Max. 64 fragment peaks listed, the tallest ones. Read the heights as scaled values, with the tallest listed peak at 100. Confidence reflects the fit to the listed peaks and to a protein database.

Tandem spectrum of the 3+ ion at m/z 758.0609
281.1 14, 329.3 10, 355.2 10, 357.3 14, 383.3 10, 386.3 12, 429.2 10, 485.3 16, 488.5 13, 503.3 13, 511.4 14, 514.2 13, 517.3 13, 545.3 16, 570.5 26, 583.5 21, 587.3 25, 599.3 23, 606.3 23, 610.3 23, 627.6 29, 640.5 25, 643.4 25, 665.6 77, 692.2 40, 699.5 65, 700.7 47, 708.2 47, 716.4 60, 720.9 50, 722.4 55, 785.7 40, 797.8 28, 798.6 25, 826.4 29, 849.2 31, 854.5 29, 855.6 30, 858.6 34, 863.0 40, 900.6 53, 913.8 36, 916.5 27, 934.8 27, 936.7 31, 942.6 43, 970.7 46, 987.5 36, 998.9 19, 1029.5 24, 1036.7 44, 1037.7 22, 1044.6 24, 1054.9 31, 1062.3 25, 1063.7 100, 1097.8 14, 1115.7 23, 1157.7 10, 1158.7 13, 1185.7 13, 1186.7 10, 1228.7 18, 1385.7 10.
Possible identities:
1. KQENSELSLQAGEVVDVIE[Carbamidomethyl]K [very weak, 35%]
2. KQENSELSLQAGEVVD[Carbamidomethyl]VIEK [very weak, 25%]
3. KQENSELSLQAGE[Carbamidomethyl]VVDVIEK [very weak, 10%]
4. anything else [very weak, 30%]
Measured neutral mass: 2271.161 Da
Assigned peaks, taking the likeliest candidate: b3 (386.3); y3-NH3 (429.2); y4 (545.3); b10-H2O²⁺ or b5-NH3 (570.5); b5 (587.3); b12²⁺ or y5-NH3 (643.4); b13²⁺ (708.2); b6 (716.4); y13²⁺ (722.4); b16-H2O²⁺ (855.6); y7 (858.6); b17²⁺ (913.8); b8 (916.5); b18²⁺ (970.7); y8 (987.5); b9 (1029.5); y9 (1044.6); b19²⁺ (1063.7); y10 (1115.7); b10 (1157.7); b11 (1228.7)

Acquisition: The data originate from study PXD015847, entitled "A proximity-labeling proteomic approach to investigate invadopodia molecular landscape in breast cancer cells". The sample originates from Homo sapiens. Sample conditions: strain: MDA-MB-231; material: cells; extract: avidin pulldown of biotinylated proteins. The protein sample was treated with trypsin for digestion. Recorded on LTQ Orbitrap Velos. Expect fragment mass errors of up to 0.5 m/z.